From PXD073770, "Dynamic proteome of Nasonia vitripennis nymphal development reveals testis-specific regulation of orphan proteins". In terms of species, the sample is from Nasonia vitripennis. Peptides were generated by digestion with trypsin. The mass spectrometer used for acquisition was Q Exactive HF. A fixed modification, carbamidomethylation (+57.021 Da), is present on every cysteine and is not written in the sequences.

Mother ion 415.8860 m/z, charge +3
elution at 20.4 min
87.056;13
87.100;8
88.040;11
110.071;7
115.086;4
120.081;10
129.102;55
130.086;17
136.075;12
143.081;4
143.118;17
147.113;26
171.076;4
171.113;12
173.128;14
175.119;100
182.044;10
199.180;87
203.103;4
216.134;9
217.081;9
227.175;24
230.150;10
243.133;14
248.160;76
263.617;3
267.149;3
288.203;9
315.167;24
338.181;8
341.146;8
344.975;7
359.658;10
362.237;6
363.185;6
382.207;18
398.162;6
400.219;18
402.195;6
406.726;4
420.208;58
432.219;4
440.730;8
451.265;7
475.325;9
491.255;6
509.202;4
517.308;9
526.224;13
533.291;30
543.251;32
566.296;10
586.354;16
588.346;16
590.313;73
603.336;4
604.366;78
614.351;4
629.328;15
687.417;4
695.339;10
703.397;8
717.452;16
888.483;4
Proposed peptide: NDKGQLGLGDTK - 0.99
Elemental formula: C51H88N16O20; Monoisotopic mass: 1244.6361 Da; Intensity explained: 42%; Backbone bonds with an ion: 8 of 11; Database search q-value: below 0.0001; Protein: Protein RCC2 homolog (100119107, A0A7M7QRQ6); Protein positions: 145-156; Taxon: Nasonia vitripennis; Order not shown by the fragments: N1-K3, G4-Q5
Peak annotations: 248.160 (y2) | 590.313 (y6) | 420.208 (y4) | 129.102 (y1-H2O) | 543.251 (b5) | 533.291 (y5) | 147.113 (y1) | 130.086 (y1-NH3) | 87.056 (a1) | 526.224 (b5-NH3) | 88.040 (Imm-D) | 695.339 (b7-H2O) | 230.150 (y2-H2O) | 703.397 (y7) | 341.146 (b3-NH3) | 402.195 (y4-H2O) | 398.162 (b4-NH3) | 363.185 (y3) | 171.076 (b3-NH3^2+) | 888.483 (y9) | 267.149 (y5^2+) | 263.617 (b5-NH3^2+)